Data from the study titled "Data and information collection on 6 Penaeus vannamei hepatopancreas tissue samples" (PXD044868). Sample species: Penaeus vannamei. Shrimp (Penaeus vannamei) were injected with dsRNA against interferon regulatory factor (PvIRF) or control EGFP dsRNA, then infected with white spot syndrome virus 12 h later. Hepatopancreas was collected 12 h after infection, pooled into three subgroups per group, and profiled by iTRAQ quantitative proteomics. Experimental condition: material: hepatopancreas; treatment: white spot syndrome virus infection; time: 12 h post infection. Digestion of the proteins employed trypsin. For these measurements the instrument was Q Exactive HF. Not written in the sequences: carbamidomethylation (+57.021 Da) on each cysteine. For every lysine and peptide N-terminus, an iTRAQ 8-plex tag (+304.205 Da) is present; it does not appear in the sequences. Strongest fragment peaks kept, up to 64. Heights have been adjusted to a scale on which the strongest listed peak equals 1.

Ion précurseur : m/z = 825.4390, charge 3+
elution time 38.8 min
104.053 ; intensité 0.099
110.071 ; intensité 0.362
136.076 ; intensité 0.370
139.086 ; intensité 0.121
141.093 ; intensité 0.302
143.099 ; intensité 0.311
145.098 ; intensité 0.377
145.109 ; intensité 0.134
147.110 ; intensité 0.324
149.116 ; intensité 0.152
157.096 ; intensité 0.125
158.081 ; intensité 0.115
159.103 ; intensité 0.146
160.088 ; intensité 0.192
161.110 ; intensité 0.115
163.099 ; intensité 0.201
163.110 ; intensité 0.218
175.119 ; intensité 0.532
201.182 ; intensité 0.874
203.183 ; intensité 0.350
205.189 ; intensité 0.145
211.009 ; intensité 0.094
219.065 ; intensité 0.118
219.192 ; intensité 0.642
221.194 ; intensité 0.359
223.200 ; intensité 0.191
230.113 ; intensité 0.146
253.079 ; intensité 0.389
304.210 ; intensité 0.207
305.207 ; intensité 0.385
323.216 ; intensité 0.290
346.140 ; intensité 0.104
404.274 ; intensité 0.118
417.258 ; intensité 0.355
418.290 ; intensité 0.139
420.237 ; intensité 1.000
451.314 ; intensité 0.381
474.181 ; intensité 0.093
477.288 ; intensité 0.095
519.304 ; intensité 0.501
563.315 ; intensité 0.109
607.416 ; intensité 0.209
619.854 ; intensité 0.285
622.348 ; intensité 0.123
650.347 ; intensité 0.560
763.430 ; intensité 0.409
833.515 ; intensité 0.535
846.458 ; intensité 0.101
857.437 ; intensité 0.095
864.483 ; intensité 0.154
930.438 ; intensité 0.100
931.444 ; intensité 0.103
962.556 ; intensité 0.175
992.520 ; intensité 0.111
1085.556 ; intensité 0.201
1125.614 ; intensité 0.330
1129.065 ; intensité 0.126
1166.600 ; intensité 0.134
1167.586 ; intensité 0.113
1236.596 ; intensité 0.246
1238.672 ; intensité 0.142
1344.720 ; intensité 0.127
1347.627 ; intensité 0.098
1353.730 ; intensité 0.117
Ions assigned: 175.119 -> y1 +R, 607.416 -> y2 +K, 304.210 -> y2²⁺, 833.515 -> y4 +PE, 417.258 -> y4²⁺, 962.556 -> y5 +E, 1125.614 -> y6 +Y, 563.315 -> y6²⁺, 619.854 -> y7²⁺ +I, 1353.730 -> y8 +D, 420.237 -> b1 +D, 519.304 -> b2 +V, 650.347 -> b3 +M, 763.430 -> b4 +L, 864.483 -> b5 +T, 992.520 -> b6 +Q, 1236.596 -> b8 +ED, 846.458 -> b5-H2O, 622.348 -> a3, 230.113 -> internal-TQ, 474.181 -> internal-TQED, 104.053 -> imm M, 136.076 -> imm Y
Proposed peptides: {"DVMLTQEDIYEPEKR": 0.99}
Mods: only the fixed ones; Precursor mass error: -1.3 ppm; Backbone bonds with an ion: 13 of 14; Order not shown by the fragments: P12-E13